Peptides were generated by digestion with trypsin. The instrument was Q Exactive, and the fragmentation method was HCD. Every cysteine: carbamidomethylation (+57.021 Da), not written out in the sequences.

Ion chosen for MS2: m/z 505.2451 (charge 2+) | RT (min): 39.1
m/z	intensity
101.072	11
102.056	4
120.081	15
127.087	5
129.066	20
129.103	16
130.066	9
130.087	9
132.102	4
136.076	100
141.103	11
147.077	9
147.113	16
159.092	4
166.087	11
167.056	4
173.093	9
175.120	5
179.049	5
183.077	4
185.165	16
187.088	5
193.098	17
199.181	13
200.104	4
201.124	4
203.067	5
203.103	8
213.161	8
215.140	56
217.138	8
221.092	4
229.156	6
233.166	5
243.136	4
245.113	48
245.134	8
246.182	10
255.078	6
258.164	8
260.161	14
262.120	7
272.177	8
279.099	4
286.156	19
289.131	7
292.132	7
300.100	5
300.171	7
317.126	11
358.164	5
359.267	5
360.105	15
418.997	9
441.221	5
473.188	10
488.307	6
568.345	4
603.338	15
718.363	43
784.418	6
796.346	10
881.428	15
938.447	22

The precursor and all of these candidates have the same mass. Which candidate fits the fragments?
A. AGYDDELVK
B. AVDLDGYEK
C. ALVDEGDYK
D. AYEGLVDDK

AGYDDELVK, listed as A.

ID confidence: 99%
What each peak is: 101.072 is a2; 102.056 is E immonium; 129.066 is b2; 129.103 is y1-H2O; 130.087 is y1-NH3; 136.076 is Y immonium; 147.113 is y1; 229.156 is y2-NH3; 246.182 is y2; 292.132 is b3; 358.164 is internal DEL; 359.267 is y3; 360.105 is internal DDE; 441.221 is y7++; 473.188 is internal DDEL; 488.307 is y4; 603.338 is y5; 718.363 is y6; 881.428 is y7; 938.447 is y8